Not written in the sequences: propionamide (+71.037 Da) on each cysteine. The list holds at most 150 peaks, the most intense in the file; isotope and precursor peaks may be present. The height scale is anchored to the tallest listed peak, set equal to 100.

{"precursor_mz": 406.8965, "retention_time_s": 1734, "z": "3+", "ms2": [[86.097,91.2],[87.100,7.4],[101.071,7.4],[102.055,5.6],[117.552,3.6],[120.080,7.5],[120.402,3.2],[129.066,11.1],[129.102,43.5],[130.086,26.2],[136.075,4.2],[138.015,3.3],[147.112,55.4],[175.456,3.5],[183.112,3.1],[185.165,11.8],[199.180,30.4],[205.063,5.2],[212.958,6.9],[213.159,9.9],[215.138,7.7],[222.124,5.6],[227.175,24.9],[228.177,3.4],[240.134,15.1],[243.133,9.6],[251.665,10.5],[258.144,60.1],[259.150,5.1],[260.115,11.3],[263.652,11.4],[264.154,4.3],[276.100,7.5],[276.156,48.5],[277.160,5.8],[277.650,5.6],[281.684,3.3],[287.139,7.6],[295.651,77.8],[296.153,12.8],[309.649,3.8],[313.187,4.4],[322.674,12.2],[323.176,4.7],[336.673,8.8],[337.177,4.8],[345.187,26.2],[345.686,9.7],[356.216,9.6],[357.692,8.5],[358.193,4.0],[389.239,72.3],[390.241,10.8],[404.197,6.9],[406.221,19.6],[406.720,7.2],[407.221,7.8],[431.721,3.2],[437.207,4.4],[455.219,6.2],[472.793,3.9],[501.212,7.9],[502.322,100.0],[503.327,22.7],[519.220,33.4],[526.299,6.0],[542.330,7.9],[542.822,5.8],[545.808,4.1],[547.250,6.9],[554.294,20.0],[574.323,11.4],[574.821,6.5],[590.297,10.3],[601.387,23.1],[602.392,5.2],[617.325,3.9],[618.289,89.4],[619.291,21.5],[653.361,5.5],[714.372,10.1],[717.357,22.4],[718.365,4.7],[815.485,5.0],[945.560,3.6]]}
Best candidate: AGM[+15.9949]KDVVLLEK
Probability correct: 0.99
Molecular formula: C53H95N13O17S
Mass error: -1.1 ppm
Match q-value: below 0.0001
Stretches of unproven order: none
Fragment annotation: {"86.097": "imm(L/I)", "87.100": "imm(L/I) isotope", "101.071": "a2", "102.055": "imm(E)", "129.066": "b2", "129.102": "y1-H2O", "130.086": "y1-NH3", "147.112": "y1", "185.165": "int VL-CO", "199.180": "int LL-CO", "205.063": "int GM[+15.9949]", "213.159": "int VL", "215.138": "int LE-CO", "227.175": "int LL", "228.177": "int LL isotope", "243.133": "int LE", "251.665": "y4^2+", "258.144": "y2-H2O", "259.150": "y2-H2O isotope", "260.115": "b5^2+", "276.100": "b3", "276.156": "y2", "277.160": "y2 isotope", "309.649": "b6^2+", "356.216": "int LLE", "389.239": "y3", "390.241": "y3 isotope", "404.197": "b4", "501.212": "b5-H2O", "502.322": "y4", "503.327": "y4 isotope", "519.220": "b5", "545.808": "y9^2+", "554.294": "b6-CH4SO", "574.323": "y10^2+", "574.821": "y10^2+ isotope", "590.297": "a6", "601.387": "y5", "602.392": "y5 isotope", "618.289": "b6", "619.291": "b6 isotope", "653.361": "b7-CH4SO", "717.357": "b7", "718.365": "b7 isotope", "815.485": "y7"}

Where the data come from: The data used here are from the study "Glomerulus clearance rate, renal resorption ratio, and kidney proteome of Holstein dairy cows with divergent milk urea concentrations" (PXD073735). Taxonomy: Bos taurus. Sample conditions: strain: German Holstein; material: kidney cortex and medulla; medium: total mixed ration, 15% crude protein. The digesting enzyme was trypsin. The instrument in this experiment was Q Exactive HF.